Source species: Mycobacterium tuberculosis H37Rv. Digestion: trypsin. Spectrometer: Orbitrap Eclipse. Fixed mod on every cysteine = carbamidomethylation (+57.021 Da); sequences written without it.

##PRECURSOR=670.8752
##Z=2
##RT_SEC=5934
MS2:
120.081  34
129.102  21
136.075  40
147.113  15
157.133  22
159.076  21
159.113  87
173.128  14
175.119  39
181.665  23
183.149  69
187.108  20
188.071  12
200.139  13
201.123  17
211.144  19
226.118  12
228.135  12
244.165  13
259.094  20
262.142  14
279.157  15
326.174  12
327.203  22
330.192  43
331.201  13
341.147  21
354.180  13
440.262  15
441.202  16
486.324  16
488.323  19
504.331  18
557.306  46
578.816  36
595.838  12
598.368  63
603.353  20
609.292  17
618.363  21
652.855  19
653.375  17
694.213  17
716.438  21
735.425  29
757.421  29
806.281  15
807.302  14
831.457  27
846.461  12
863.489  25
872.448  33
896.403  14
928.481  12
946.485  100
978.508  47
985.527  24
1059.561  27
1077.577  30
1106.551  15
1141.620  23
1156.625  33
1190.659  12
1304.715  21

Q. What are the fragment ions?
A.
175.119 → y1
488.323 → y4
603.353 → y5
716.438 → y6
831.457 → y7
946.485 → y8
1059.561 → y9
1156.625 → y10
578.816 → y10++
928.481 → y8-H2O
157.133 → a2
326.174 → internal PID
441.202 → internal PIDD

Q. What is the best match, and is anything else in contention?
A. ALPIDDLDLTVR
Reliability: firm